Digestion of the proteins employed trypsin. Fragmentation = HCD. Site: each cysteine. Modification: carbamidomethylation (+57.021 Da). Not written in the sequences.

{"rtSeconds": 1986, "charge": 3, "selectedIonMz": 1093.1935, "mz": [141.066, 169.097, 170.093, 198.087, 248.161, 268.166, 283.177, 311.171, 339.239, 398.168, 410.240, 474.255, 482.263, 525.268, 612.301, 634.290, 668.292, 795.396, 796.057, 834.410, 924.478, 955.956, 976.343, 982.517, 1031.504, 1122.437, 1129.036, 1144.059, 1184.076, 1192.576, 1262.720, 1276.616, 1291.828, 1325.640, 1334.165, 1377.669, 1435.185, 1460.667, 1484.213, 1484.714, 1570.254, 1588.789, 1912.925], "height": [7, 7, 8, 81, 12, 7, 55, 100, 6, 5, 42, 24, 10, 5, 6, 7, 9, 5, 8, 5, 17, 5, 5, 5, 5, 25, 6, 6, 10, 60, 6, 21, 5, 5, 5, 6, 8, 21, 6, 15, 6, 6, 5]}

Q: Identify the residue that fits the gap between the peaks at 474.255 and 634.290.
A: The distance between the peaks is 160.035, which fits the residue mass of cysteine (C) with carbamidomethylation, 160.031.

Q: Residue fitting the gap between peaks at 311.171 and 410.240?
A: The step is 99.069; valine (V) has residue mass 99.068 and matches it.

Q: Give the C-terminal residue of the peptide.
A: Lysine [K].

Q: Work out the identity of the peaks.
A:
ion	m/z
y2	248.16
y4	474.26
y5	634.29
y9	1122.44
y12	1460.67
y19^2+	1144.06
y20^2+	1192.58
y22^2+	1276.62
y26^2+	1484.21
b1	141.07
b2	198.09
b3	311.17
b4	410.24
b5	525.27
b6	612.30
y20-17^2+	1184.08
a2	170.09
a3	283.18
int. PA	169.10
int. KPL	339.24
int. PPESQE	668.29
y26^2+ isotope	1484.71

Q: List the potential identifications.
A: [Carbamyl]-PGLVDSNPAPPESQEKKPLKPCCACPETK
Estimated confidence: 99%

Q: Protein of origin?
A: Cytochrome c oxidase copper chaperone (COX17, Q14061), residues 2 to 30.

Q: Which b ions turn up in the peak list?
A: b1, b2, b3, b4, b5 and b6.

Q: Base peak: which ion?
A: Peak m/z 311.171 -> b3: the first 3 residues (PGL), charge 1+.